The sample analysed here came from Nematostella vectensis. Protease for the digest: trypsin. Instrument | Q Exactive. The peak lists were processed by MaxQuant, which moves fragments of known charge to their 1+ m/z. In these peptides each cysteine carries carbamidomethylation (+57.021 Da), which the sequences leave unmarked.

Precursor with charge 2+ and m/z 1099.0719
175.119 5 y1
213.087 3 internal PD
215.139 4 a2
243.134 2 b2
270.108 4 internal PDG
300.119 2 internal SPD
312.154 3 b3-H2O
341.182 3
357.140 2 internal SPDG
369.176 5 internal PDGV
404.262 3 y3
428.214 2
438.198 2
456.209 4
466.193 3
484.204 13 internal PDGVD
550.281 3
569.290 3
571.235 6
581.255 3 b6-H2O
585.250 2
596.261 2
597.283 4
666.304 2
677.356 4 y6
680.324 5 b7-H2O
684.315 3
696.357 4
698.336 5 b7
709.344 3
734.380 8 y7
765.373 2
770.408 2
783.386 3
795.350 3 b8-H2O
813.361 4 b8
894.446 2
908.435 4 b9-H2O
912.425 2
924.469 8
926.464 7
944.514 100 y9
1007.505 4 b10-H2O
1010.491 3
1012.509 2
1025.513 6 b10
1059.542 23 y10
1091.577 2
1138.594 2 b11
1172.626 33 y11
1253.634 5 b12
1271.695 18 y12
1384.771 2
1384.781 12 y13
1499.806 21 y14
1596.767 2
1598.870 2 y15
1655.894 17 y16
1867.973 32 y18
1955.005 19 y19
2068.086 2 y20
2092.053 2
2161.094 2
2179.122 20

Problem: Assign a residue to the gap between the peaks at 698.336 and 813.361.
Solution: The spacing comes out at 115.025. That corresponds to aspartate (D), residue mass 115.027.

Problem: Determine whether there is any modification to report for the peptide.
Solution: Modifications to report: none.

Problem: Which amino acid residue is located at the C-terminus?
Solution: R, arginine.

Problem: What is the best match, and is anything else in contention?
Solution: EISPDGVDLVLDPLGGSETKR
Match probability: 0.99

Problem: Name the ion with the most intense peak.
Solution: The signal at m/z 944.514 is annotated y9: the last 9 residues (PLGGSETKR), charge 1+.

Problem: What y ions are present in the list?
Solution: y1, y3, y6, y7, y9, y10, y11, y12, y13, y14, y15, y16, y18, y19 and y20.

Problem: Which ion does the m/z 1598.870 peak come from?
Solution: The ion y15 accounts for m/z 1598.870: the last 15 residues (VDLVLDPLGGSETKR), charge 1+.